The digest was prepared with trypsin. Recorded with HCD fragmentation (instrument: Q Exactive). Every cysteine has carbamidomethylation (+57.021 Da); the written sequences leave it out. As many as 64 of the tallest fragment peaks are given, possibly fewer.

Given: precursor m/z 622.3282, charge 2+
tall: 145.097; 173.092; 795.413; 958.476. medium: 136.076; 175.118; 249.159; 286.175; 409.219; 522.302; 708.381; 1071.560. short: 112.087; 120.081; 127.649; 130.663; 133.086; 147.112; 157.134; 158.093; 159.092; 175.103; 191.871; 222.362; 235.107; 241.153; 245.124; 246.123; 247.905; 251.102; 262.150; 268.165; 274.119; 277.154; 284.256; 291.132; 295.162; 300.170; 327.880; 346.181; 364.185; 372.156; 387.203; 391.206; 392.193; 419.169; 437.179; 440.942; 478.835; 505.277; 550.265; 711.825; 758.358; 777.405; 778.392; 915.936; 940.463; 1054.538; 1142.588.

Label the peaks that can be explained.
mz,ion
112.087,imm R-17
120.081,imm F
136.076,imm Y
145.097,a2
158.093,y1-17
159.092,imm W
173.092,b2
175.118,y1
235.107,internal FS
245.124,y2-17
246.123,internal SW-28
249.159,internal LY-28
251.102,internal YS
262.150,y2
268.165,b3-18
274.119,internal SW
277.154,internal LY
286.175,b3
300.170,internal WL
346.181,y5-17^2
364.185,internal LYS
387.203,internal SWL
391.206,y3-18
392.193,y3-17
409.219,y3
419.169,internal YSW-18
437.179,internal YSW
505.277,y4-17
522.302,y4
550.265,internal LYSW
708.381,y5
777.405,y6-18
778.392,y6-17
795.413,y6
940.463,y7-18
958.476,y7
1054.538,y8-17
1071.560,y8
1142.588,y9

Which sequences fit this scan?
TALYSWLFSR, probability 99%

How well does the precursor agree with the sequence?
Using the theoretical m/z of 622.3271, one obtains an error of +1.7 ppm.

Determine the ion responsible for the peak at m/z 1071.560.
Ion y8 is the peak at m/z 1071.560: the last 8 residues (LYSWLFSR), charge 1+.